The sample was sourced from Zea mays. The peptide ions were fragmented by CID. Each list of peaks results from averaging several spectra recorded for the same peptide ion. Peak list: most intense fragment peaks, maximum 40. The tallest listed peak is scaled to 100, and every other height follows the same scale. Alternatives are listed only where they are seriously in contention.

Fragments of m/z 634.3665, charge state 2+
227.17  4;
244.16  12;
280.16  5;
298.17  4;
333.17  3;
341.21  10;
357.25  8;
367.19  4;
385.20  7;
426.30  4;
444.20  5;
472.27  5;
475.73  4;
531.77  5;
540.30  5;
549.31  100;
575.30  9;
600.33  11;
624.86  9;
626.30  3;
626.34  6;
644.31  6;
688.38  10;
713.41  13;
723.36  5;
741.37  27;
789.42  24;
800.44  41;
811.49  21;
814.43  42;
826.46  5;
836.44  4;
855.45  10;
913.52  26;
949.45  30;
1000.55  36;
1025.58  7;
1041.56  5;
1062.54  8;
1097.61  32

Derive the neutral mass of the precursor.
1266.718 Da, i.e. (m/z − 1.00728) × 2.

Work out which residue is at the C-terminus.
Lysine (K)

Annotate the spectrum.
244.16 (y2 +PK) | 357.25 (y3 +I) | 472.27 (y4 +D) | 600.33 (y5 +Q) | 713.41 (y6 +L) | 800.44 (y7 +S) | 913.52 (y8 +L) | 1000.55 (y9 +S) | 1097.61 (y10 +P) | 549.31 (y10^2) | 540.30 (y10-H2O^2) | 280.16 (int PSL-H2O) | 298.17 (int PSL) | 385.20 (int PSLS) | 444.20 (int SLQD) | 626.34 (int PSLSLQ)

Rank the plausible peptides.
AVPSLSLQDIPK
Posterior probability: 99%

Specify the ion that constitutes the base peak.
The peak at m/z 549.31 is y10^2: the last 10 residues (PSLSLQDIPK), charge 2+.

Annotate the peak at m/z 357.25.
What appears at m/z 357.25 is y3, namely the last 3 residues (IPK), charge 1+.

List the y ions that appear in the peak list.
y2, y3, y4, y5, y6, y7, y8, y9 and y10.